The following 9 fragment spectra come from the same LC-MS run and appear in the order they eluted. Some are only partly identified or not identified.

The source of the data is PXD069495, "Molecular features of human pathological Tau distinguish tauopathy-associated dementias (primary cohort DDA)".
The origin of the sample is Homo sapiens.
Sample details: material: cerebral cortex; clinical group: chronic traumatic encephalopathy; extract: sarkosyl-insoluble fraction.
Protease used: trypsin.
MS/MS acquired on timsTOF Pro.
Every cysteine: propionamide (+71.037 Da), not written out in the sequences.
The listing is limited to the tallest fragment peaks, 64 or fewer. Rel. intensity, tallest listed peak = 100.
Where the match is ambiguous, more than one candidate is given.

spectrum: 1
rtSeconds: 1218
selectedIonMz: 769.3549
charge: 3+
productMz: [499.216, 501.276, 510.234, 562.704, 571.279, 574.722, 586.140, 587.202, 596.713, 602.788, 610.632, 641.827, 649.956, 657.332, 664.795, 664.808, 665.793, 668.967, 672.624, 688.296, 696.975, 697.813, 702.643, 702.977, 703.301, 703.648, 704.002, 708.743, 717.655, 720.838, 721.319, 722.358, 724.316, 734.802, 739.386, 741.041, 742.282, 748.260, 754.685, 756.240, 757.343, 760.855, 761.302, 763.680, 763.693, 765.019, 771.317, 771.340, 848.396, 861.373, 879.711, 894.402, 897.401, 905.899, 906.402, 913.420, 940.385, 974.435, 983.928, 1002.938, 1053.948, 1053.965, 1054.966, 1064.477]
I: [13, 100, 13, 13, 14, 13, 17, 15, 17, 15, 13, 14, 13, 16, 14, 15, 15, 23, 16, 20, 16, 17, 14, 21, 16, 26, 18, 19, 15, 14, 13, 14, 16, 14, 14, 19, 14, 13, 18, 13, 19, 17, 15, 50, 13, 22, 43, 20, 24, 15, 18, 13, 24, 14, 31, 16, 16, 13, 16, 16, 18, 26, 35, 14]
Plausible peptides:
- SLTGHDQELTHCCTHPTQR - medium, 80%
Measured neutral mass: 2305.043 Da
Fragment assignments:
* 501.28 = y4
* 739.39 = y6
* 913.42 = y7
* 848.40 = y13++
* 905.90 = y14++
* 974.44 = y15++
* 1002.94 = y16++
* 668.97 = y16+++
* 702.64 = y17+++
* 722.36 = y6-NH3
* 897.40 = y14-NH3++
* 721.32 = b7-H2O
* 688.30 = b12-H2O++
* 763.68 = precursor-NH3+++
* 587.20 = internal THCC
* 702.98 = y17+++ 13C

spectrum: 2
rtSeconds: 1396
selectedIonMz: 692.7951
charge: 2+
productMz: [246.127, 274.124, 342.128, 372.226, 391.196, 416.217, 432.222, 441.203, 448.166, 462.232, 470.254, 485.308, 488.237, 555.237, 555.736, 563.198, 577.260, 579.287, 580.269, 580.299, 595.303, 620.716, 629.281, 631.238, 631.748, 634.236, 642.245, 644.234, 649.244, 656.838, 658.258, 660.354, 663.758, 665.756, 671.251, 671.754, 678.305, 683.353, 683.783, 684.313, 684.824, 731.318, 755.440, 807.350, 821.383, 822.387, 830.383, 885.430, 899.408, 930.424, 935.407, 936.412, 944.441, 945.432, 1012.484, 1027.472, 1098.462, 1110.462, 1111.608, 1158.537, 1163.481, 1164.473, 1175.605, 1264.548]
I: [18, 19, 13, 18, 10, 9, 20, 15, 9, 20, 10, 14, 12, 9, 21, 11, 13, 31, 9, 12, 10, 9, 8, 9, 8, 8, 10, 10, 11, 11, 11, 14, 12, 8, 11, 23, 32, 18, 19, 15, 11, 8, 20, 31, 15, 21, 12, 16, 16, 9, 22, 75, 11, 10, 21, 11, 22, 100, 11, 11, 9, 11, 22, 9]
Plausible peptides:
- CVCDQNFQER picked at isotope +1 - high, 98%
Elemental formula: C55H86N18O20S2 | Calculated monoisotopic mass: 1382.5707 Da | Backbone bonds with an ion: 5 of 9 | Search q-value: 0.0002 | Measured neutral mass: 1383.576 Da (M+1 peak) | Order taken from the database: C1-V2, Q5-N6, Q8-R10
Fragment assignments:
* 432.22 = y3
* 579.29 = y4
* 821.38 = y6
* 936.41 = y7
* 1110.46 = y8
* 555.74 = y8++
* 274.12 = b2
* 448.17 = b3
* 563.20 = b4
* 246.13 = a2
* 683.78 = precursor-NH3++
* 822.39 = y6 13C

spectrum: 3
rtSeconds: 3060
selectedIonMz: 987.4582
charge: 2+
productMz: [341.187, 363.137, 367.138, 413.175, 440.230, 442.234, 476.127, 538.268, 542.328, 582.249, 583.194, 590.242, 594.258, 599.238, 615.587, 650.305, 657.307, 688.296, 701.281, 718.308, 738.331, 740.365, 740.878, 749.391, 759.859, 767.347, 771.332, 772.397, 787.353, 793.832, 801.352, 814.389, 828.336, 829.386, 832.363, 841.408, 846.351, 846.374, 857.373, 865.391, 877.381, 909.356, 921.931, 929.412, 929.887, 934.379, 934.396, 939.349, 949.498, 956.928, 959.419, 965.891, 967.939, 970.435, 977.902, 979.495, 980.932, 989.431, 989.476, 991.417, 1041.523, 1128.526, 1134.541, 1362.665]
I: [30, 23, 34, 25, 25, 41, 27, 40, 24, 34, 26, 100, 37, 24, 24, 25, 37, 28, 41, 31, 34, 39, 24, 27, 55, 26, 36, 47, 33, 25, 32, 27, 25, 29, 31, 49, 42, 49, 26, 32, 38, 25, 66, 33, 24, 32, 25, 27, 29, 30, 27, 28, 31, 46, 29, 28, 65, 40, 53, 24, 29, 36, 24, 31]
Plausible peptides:
- NLHQSNFSLSGAQIDDNN - low, 60%
Measured neutral mass: 1972.902 Da
Fragment assignments:
* 590.24 = y5
* 718.31 = y6
* 846.35 = y8
* 841.41 = b7
* 1041.52 = b9
* 1128.53 = b10
* 749.39 = b14++
* 701.28 = y6-NH3
* 771.33 = y7-H2O
* 828.34 = y8-H2O
* 865.39 = y16-NH3++
* 921.93 = y17-NH3++
* 740.37 = b14-H2O++
* 740.88 = b14-NH3++

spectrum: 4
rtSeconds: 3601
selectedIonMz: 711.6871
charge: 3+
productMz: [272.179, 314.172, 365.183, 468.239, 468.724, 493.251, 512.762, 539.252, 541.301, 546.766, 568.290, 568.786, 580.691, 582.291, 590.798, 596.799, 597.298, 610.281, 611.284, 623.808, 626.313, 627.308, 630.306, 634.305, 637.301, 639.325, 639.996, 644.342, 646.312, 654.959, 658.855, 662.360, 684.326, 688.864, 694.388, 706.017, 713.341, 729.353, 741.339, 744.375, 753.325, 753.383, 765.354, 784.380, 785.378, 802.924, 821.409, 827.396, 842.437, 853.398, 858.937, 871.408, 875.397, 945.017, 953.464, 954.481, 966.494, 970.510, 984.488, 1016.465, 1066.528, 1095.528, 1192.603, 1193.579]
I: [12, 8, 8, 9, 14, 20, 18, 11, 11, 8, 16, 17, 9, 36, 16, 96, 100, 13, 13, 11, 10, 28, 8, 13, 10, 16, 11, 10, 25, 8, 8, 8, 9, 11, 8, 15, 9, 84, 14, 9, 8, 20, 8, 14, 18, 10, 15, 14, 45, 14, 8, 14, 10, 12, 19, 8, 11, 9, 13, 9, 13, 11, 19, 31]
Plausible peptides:
- AEAQQVEALPGPSLDQWHR picked at isotope +1 - fairly high, 90%
Elemental formula: C93H142N28O30 | Calculated monoisotopic mass: 2131.0447 Da | Backbone bonds with an ion: 9 of 18 | Measured neutral mass: 2132.039 Da (M+1 peak) | Order taken from the database: A1-E2, A3-Q5, G11-L14, Q16-R19
Fragment assignments:
* 626.31 = y4
* 741.34 = y5
* 1095.53 = y9
* 1192.60 = y10
* 596.80 = y10++
* 688.86 = y12++
* 753.38 = y13++
* 802.92 = y14++
* 966.49 = y17++
* 627.31 = b6
* 827.40 = b8
* 644.34 = y11-H2O++
* 744.38 = y13-H2O++
* 610.28 = b6-NH3
* 1066.53 = precursor++
* 314.17 = internal EAL
* 597.30 = y10++ 13C
* 611.28 = b6-NH3 13C

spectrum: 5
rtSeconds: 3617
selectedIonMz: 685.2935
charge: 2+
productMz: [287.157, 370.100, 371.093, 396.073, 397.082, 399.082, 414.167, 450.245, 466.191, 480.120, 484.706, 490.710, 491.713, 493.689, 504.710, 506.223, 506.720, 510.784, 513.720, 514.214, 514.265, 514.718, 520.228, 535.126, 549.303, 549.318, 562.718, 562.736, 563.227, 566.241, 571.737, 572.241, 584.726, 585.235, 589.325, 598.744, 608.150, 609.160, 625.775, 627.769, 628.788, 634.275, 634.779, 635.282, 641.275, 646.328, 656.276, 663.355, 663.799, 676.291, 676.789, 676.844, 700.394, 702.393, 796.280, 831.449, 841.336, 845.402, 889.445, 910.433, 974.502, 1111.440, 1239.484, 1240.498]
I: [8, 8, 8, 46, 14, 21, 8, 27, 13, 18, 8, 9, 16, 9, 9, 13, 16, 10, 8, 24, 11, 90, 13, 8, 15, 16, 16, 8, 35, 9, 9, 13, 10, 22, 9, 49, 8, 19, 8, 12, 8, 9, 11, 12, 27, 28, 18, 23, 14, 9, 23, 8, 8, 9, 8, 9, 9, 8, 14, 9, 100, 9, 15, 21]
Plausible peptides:
- DLNPDVNVFQR with an iron(III) ion in place of three protons (+52.911 Da); the site is not settled - fairly high, 90%
Measured neutral mass: 1368.572 Da
Fragment assignments:
* 450.25 = y3
* 549.32 = y4
* 663.36 = y5
* 974.50 = y8
* 396.07 = b3
* 608.15 = b5
* 646.33 = y5-NH3

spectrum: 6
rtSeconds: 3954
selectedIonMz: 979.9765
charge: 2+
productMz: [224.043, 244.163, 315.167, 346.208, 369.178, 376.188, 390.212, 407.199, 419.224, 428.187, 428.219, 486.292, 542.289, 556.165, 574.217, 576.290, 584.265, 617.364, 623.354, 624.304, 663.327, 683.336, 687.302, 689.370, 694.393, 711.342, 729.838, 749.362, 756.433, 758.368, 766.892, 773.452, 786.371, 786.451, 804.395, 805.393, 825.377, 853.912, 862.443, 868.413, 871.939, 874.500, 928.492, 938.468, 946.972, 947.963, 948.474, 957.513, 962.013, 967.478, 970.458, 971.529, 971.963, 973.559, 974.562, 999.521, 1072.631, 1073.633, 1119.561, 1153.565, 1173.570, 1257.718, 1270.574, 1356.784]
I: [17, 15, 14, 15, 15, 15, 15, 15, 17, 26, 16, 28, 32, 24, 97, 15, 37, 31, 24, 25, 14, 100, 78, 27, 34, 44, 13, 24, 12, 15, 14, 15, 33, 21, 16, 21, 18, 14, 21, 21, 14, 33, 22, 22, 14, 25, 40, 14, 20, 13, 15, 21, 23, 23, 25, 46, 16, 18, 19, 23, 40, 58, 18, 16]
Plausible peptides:
- [Formyl]-IEGDMIVCAAYAHELPK - fairly high, 90%
Elemental formula: C86H135N21O27S2 | Calculated monoisotopic mass: 1957.9278 Da | Backbone bonds with an ion: 9 of 16 | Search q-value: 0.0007 | Measured neutral mass: 1957.938 Da | Order taken from the database: I1-M5, A10-Y11, E14-L15, P16-K17
Fragment assignments:
* 244.16 = y2
* 486.29 = y4
* 623.35 = y5
* 694.39 = y6
* 928.49 = y8
* 999.52 = y9
* 1173.57 = y10
* 574.22 = b5
* 687.30 = b6
* 786.37 = b7

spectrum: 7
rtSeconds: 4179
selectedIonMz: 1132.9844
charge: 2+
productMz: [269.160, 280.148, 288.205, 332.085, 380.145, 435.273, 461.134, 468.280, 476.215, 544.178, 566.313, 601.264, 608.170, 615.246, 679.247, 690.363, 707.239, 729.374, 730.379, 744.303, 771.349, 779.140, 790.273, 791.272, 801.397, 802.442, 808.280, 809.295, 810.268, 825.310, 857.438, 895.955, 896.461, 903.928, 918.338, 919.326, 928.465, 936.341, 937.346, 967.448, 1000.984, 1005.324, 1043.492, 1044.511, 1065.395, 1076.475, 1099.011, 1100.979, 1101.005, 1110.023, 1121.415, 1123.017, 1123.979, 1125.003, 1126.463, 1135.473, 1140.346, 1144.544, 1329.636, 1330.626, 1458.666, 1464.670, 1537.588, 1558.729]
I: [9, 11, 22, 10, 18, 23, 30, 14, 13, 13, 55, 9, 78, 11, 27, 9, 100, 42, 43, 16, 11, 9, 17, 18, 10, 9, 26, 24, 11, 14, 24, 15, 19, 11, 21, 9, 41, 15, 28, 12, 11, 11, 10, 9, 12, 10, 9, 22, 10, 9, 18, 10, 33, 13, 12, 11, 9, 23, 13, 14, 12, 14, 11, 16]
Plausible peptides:
- [Formyl]-DMGEM[Oxidation]VTQGQTDAQYMFLR - fairly high, 90%
Elemental formula: C94H145N25O34S3 | Calculated monoisotopic mass: 2263.9548 Da | Backbone bonds with an ion: 14 of 18 | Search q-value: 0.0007 | Measured neutral mass: 2263.954 Da | Order taken from the database: D1-G3, G9-Q10, L18-R19
Fragment assignments:
* 288.21 = y2
* 435.27 = y3
* 566.31 = y4
* 729.37 = y5
* 857.44 = y6
* 928.47 = y7
* 1043.49 = y8
* 1144.54 = y9
* 1329.64 = y11
* 1558.73 = y13
* 967.45 = y16++
* 332.09 = b3
* 461.13 = b4
* 608.17 = b5
* 707.24 = b6
* 808.28 = b7
* 936.34 = b8
* 1121.42 = b10
* 771.35 = y13-NH3++
* 790.27 = b7-H2O
* 918.34 = b8-H2O
* 919.33 = b8-NH3
* 679.25 = a6
* 1100.98 = precursor-CH4SO++
* 1123.98 = precursor-H2O++
* 476.22 = internal M[Oxidation]VTQ

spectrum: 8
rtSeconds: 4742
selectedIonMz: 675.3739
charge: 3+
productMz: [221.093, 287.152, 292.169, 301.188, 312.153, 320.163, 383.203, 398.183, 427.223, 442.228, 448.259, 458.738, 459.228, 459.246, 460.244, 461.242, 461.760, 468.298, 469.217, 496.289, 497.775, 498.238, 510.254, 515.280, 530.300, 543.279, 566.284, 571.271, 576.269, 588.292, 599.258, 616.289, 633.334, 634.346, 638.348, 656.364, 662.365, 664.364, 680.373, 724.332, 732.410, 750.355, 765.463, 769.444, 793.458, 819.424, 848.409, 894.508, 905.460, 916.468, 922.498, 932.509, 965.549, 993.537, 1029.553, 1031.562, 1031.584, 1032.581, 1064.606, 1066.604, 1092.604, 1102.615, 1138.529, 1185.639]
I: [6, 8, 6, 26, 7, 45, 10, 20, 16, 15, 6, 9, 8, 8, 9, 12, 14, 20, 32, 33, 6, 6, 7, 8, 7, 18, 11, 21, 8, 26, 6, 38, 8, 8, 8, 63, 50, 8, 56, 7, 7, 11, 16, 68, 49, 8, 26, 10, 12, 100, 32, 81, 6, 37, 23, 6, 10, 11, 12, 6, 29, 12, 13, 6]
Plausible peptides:
- REPLPSLEAVYLIT[Dehydrated]PSEK - low, 45%
- REPLPSLEAVYLITPS[Dehydrated]EK - very low, 25%
- REPLPSLEAVYLITPSE[Dehydrated]K - very low, 15%
The peaks do not settle the modification site.
Measured neutral mass: 2023.100 Da
Fragment assignments under the best match:
* 460.24 = y4
* 543.28 = y5
* 656.36 = y6
* 769.44 = y7
* 932.51 = y8
* 1031.58 = y9
* 1102.62 = y10
* 383.20 = b3
* 496.29 = b4
* 680.37 = b6
* 793.46 = b7
* 922.50 = b8
* 461.76 = b8++
* 993.54 = b9
* 1092.60 = b10
* 442.23 = y4-H2O
* 638.35 = y6-H2O
* 664.36 = y12-NH3++
* 662.37 = b6-H2O
* 732.41 = b13-H2O++
* 765.46 = a7
* 894.51 = a8
* 1064.61 = a10
* 1032.58 = y9 13C

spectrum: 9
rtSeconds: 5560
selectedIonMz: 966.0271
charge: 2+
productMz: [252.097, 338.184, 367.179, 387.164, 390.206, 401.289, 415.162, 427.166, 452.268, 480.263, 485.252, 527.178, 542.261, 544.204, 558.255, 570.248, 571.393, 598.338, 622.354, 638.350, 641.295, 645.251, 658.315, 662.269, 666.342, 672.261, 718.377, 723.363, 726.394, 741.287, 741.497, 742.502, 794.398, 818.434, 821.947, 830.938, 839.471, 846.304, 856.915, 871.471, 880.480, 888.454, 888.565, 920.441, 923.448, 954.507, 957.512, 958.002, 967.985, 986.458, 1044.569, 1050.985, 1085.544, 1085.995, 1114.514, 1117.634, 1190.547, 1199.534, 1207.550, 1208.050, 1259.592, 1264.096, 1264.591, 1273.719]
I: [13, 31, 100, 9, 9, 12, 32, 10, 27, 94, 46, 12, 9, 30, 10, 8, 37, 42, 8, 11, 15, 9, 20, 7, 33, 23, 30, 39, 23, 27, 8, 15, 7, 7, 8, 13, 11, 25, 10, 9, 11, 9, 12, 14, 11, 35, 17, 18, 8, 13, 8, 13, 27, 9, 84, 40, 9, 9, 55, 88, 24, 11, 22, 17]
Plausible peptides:
- TAVSNNAGVDNFGLGLLLR - medium, 80%
Measured neutral mass: 1930.040 Da
Fragment assignments:
* 401.29 = y3
* 571.39 = y5
* 741.50 = y7
* 888.57 = y8
* 1117.63 = y10
* 1273.72 = y12
* 658.32 = b7
* 1190.55 = b12
* 871.47 = y17-NH3++
* 570.25 = b6-NH3
* 641.30 = b7-NH3
* 957.51 = precursor-NH3++